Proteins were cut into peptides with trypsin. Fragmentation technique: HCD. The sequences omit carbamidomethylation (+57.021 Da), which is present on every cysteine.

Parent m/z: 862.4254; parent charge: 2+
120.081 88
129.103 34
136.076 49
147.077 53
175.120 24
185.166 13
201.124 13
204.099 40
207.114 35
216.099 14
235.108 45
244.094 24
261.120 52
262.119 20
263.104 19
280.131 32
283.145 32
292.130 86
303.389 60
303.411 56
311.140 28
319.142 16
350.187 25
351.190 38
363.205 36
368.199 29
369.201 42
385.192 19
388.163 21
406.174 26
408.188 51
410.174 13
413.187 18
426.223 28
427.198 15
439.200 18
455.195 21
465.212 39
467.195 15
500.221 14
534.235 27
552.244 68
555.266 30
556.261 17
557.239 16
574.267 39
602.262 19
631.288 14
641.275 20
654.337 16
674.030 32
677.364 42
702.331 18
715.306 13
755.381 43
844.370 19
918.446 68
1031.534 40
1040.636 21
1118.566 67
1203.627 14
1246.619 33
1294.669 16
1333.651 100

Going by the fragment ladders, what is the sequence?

The 2+ precursor ion, m/z 862.4254, has neutral mass 1722.836 Da.

We read the y series from the C-terminus, starting from water plus a proton (19.018):
y1 175.120: +156.102 = R
y3 369.201: +194.081 = a gap, perhaps G + H
y4 426.223: +57.022 = G
y5 555.266: +129.043 = E
y6 654.337: +99.071 = V
y7 755.381: +101.044 = T
y8 918.446: +163.065 = Y
y9 1031.534: +113.088 = L/I
y10 1118.566: +87.032 = S
y11 1246.619: +128.053 = Q
y12 1333.651: +87.032 = S
Step from the last y ion to MH+: 390.19 = a stretch of undetermined residues

The b-ion series, read from the N-terminus, with a start of 1.007 (one proton):
b2 235.108: +234.101 = a gap, perhaps A + Y, or F + S, or H + P
b3 292.130: +57.022 = G

Joining the ladders at b 292.130 and y 1333.651: 99.07 = V

So far the sequence reads [gap 234.101]GVSQSLYTVEG[gap 194.081]R, with masses in place of the unread parts. Mass does not tell L from I, so L stands for either.

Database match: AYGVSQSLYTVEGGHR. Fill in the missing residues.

- AY: calculated 234.100, observed 234.101
- GH: calculated 194.080, observed 194.081
The peptide's calculated mass is 1722.833 Da.

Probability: 99%
Annotated peaks:
immonium Y	136.076
y1	175.120
a2	207.114
b2	235.108
internal EGG	244.094
b3	292.130
y3-H2O	351.190
y3	369.201
y4	426.223
y5	555.266
y6	654.337
y7	755.381
y8	918.446
y9	1031.534
y10	1118.566
y11	1246.619
y12	1333.651